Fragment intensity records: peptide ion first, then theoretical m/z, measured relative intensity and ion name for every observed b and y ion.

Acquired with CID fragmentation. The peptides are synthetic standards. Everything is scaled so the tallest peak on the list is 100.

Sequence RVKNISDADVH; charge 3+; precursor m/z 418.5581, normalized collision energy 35
128.592 1 b2++
156.077 24 y1+
192.640 1 b3++
221.108 1 y4++
249.661 2 b4++
255.145 54 y2+
256.177 10 b2+
278.622 1 y5++
306.203 9 b5++
322.138 1 y6++
349.719 4 b6++
370.172 2 y3+
378.680 1 y7++
384.272 8 b3+
407.233 13 b7++
435.701 1 y8++
441.209 8 y4+
442.751 2 b8++
498.315 5 b4+
500.265 100 b9++
549.799 10 b10++
556.236 13 y5+
611.399 3 b5+
643.268 18 y6+
698.431 1 b6+
756.352 2 y7+
813.458 1 b7+
870.395 1 y8+
884.495 1 b8+
998.490 1 y9+
999.522 1 b9+

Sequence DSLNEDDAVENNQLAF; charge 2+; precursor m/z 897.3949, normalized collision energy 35
316.150 1 b3+
350.207 2 y3+
430.193 2 b4+
478.266 2 y4+
559.236 7 b5+
592.309 5 y5+
674.263 7 b6+
706.352 14 y6+
789.290 9 b7+
835.394 100 y7+
860.327 27 b8+
934.463 21 y8+
959.395 85 b9+
1005.500 9 y9+
1088.438 22 b10+
1120.527 6 y10+
1202.481 8 b11+
1235.554 8 y11+
1316.524 4 b12+
1364.596 2 y12+
1444.582 6 b13+
1478.639 3 y13+
1557.666 9 b14+
1591.724 1 y14+
1628.703 1 b15+

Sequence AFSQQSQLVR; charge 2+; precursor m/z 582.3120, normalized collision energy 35
175.119 16 y1+
219.113 13 b2+
274.187 24 y2+
306.145 7 b3+
365.714 1 y6++
387.271 30 y3+
429.743 9 y7++
434.203 7 b4+
473.259 100 y8++
515.330 19 y4+
546.793 14 y9++
562.262 24 b5+
602.362 60 y5+
649.294 7 b6+
730.421 53 y6+
777.353 13 b7+
858.479 15 y7+
890.437 18 b8+
945.511 50 y8+
989.505 50 b9+